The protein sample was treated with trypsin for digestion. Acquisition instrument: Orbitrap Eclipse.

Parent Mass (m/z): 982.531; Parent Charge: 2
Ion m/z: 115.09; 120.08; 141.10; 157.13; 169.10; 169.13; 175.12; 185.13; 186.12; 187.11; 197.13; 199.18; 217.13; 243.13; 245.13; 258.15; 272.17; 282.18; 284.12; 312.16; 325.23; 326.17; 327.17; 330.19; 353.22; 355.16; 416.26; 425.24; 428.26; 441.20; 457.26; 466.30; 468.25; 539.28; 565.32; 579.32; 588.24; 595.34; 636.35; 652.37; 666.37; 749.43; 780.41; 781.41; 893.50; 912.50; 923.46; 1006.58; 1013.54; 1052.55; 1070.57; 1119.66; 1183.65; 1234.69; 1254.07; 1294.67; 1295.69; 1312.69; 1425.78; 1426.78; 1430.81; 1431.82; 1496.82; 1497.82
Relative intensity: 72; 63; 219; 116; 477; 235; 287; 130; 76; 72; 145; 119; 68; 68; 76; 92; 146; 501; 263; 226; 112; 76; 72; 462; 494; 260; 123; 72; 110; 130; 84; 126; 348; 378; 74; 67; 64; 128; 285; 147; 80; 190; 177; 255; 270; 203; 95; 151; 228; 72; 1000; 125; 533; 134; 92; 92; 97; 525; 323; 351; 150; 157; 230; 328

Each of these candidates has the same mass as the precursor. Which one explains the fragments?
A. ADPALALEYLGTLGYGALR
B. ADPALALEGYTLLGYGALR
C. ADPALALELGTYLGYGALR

Answer: C
Matched ions (b and y): 15 for A, 15 for B and 18 for C.

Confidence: high
Peaks accounted for:
y1	175.12
y4	416.26
y5	579.32
y6	636.35
y7	749.43
y8	912.50
y9	1013.54
y10	1070.57
y11	1183.65
y12	1312.69
y13	1425.78
y14	1496.82
b3	284.12
b4	355.16
b5	468.25
b6	539.28
b7	652.37
b8	781.41
y12-H2O	1294.67
a4	327.17
internal PA-CO	141.10
internal AL-CO	157.13
internal PA	169.10
internal AL	185.13
internal LE	243.13
internal PAL	282.18
internal PALA	353.22
internal PALAL	466.30
internal PALALE	595.34
y12-H2O M+1	1295.69
y13 M+1	1426.78
y14 M+1	1497.82
Looks chimeric with: ILPVEDM[Oxidation]PFLADGTPVDIILNTHGVPR (3+, m/z 982.52): y2 272.17, y4 428.26, y5 565.32, y6 666.37, y7 780.41, y8 893.50, y9 1006.58, y10 1119.66, y11 1234.69, y13 1430.81